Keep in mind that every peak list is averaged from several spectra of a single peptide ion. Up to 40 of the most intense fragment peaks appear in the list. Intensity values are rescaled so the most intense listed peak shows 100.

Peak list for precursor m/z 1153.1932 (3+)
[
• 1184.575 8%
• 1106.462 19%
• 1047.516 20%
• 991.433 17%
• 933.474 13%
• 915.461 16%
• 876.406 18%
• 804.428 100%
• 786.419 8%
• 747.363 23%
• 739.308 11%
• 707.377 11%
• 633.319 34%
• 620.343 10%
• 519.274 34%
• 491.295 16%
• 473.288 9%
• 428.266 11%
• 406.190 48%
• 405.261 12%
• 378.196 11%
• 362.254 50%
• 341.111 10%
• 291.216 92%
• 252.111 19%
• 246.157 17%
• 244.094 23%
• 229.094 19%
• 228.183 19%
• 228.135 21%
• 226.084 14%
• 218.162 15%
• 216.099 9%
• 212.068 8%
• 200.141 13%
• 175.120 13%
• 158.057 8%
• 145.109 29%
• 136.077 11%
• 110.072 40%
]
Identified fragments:
291.216,y1
362.254,y2
491.295,y3
620.343,y4
707.377,y5
804.428,y6
933.474,y7
1047.516,y8
1184.575,y9
246.157,b1
406.190,b2
519.274,b3
633.319,b4
747.363,b5
876.406,b6
991.433,b7
1106.462,b8
473.288,y3-H2O
786.419,y6-H2O
915.461,y7-H2O
218.162,a1
378.196,a2
200.141,int(IN-CO)
216.099,int(NE-CO)
226.084,int(NE-H2O)
228.135,int(IN)
229.094,int(NN)
244.094,int(NE)
252.111,int(NH)
110.072,H immonium
145.109,cleaved tag
Call: (+144.10)-TC(+57.02)INNEDDQNELNINIDNHNEPSEEAK(+144.10) - 99%

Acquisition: This one is from Plasmodium falciparum. Fragmentation type: HCD.